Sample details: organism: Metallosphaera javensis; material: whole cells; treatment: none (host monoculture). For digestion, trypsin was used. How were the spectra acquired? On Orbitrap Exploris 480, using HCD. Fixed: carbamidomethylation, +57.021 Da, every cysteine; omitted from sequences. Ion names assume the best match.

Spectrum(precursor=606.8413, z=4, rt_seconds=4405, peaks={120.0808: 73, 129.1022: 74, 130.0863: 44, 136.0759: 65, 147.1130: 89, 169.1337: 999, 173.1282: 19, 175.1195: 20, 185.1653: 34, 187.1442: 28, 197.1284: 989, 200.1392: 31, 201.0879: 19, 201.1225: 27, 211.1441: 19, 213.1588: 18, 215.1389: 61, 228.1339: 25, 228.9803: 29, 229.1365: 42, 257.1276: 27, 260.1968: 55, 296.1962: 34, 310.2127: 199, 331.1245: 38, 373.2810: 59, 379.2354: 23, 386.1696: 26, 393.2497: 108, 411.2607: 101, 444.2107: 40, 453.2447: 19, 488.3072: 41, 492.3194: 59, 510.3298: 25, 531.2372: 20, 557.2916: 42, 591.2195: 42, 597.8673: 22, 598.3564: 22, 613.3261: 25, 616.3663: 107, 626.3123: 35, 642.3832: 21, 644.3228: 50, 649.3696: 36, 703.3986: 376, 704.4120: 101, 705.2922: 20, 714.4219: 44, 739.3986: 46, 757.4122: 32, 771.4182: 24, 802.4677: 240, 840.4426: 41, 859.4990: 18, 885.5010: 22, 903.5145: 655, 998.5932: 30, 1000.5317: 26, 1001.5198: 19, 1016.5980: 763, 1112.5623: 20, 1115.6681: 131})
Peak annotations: 147.1130 y1 +K; 260.1968 y2 +L; 1112.5623 y11; 613.3261 y12^2 +L; 453.2447 b4; 649.3696 b6 +PV; 859.4990 b8 +PL; 714.4219 b13^2; 129.1022 y1-H2O; 130.0863 y1-NH3
Best candidate: THTLPVPLLNILN[Deamidated]GGLHAGNMLK
P(correct): 50%
Alternatives: THTLPVPLLNILNGGLHAGN[Deamidated]MLK (confidence 5%)
The peaks do not settle the modification site.